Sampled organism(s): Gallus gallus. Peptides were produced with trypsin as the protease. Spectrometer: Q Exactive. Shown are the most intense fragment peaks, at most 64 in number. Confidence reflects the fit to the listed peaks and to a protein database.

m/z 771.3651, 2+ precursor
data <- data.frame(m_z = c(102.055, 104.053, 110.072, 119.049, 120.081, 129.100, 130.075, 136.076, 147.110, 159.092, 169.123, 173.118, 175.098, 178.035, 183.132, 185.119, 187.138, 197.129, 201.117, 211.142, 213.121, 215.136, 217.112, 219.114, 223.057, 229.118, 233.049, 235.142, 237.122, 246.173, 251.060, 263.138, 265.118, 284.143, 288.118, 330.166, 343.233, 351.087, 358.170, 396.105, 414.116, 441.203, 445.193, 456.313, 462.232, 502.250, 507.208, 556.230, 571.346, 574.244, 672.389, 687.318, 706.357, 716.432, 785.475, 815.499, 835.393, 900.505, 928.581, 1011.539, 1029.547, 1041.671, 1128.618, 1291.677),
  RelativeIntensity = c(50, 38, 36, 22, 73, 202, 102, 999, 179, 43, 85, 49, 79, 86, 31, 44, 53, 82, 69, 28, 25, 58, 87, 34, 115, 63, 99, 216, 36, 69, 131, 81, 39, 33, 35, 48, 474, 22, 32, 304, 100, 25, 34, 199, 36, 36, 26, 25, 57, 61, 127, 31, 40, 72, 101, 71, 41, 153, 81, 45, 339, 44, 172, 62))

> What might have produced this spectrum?
C(mmts)TYVEDITDLPVK
Confidence: 99%

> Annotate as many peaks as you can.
{"imm Y": 136.076, "y3": 343.233, "y9": 1029.547, "b3-H2O": 396.105, "YV-CO internal": 235.142, "y4": 456.313, "y1": 147.110, "y10": 1128.618, "y8": 900.505, "y6": 672.389, "a2": 223.057, "y7": 785.475, "b3": 414.116, "PV internal": 197.129, "YV internal": 263.138, "VE internal": 229.118, "y11": 1291.677, "y5": 571.346, "imm E": 102.055, "DIT internal": 330.166, "y9-H2O": 1011.539, "TY internal": 265.118, "TY-CO internal": 237.122, "DITD internal": 445.193, "LP internal": 211.142, "YVED internal": 507.208}

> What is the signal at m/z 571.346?
The ion at m/z 571.346 is y5, corresponding to the last 5 residues (DLPVK), charge 1+.